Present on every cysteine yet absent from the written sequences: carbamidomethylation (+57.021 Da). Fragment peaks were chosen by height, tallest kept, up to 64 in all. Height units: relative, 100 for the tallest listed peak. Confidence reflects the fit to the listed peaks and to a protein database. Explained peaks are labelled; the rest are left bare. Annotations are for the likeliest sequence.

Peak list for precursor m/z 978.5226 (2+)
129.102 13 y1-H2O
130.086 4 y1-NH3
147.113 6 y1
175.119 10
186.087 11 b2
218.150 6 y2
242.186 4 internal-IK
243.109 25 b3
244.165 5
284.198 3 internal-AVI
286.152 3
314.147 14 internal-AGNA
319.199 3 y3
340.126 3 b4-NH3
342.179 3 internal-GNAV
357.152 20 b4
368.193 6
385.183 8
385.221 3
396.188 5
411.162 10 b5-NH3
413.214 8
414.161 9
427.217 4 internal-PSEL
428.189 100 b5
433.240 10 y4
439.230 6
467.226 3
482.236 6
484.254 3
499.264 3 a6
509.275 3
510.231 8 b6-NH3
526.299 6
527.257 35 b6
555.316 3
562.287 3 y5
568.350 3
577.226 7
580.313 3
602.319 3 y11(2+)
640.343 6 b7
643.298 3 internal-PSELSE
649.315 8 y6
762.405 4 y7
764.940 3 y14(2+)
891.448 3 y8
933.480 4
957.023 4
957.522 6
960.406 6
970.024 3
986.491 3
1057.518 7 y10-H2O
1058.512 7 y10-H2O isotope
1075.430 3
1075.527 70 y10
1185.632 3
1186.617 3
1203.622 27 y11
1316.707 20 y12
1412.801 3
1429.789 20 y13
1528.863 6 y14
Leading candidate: [+43.0058]-AAGNAVIIKPSELSENTAK
Confidence: 99%
PTMs: carbamylation on the N-terminus | Calculated mass: 1955.0324 Da | Precursor error: -0.9 ppm | Bond coverage: 16 of 18 | Protein match: Aldehyde dehydrogenase family 3 member A2 (ALDH3A2, P51648) | Stretches of unproven order: A1-A2, P10-S11

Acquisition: The material is from Homo sapiens. Recorded for this sample: clinical group: histologically normal; time: adult; material: monocytes; extract: basic reversed-phase peptide fractionation; method: basic reversed-phase fractionation, LTQ Orbitrap Elite; fraction: 07. Ions fragmented via HCD.